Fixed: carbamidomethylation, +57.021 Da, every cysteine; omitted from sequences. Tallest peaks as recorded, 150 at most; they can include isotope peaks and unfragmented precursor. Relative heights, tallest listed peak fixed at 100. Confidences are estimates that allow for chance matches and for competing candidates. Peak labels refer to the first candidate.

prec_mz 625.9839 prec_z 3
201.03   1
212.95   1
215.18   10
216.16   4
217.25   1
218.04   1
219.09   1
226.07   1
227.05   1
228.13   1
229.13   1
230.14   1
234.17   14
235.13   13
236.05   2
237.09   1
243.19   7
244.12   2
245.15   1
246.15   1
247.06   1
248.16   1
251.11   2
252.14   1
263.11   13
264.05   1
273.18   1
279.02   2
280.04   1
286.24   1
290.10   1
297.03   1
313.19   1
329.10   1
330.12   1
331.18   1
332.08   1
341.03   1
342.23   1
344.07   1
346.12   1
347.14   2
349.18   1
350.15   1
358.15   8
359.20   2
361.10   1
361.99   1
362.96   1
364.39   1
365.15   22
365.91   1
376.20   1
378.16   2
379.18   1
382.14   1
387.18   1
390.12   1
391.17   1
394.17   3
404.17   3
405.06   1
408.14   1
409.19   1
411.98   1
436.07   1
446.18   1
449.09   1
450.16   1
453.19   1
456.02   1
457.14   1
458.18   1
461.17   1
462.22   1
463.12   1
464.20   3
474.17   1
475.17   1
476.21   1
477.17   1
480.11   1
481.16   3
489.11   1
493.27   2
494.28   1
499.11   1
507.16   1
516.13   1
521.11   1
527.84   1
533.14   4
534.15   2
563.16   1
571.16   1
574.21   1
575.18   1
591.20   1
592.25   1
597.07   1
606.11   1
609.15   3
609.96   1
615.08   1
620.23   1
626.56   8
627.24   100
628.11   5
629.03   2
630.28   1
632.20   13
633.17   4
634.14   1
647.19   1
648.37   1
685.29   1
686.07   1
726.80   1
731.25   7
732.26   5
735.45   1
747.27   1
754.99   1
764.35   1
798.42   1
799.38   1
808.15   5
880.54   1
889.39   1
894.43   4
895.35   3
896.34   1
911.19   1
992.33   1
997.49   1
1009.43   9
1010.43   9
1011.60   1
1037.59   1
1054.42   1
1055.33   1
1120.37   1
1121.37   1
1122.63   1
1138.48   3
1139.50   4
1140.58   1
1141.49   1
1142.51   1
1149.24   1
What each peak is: 263.11 is b2
Interpretation: VYSGTLDSGSYVKNSTK(but) (very low) or VYSGTLDSGSYVK(but)NSTK (very low)

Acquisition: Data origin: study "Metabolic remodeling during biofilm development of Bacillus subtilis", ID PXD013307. organism=Bacillus subtilis subsp. subtilis NCIB 3610 = ATCC 6051 = DSM 10. Experimental condition: strain: NCIB 3610; material: pellicle biofilm cells; time: 28 h. enzyme=trypsin. MS2 fragmentation method: HCD. Fragments were measured at unit resolution, so match them within 0.5 m/z.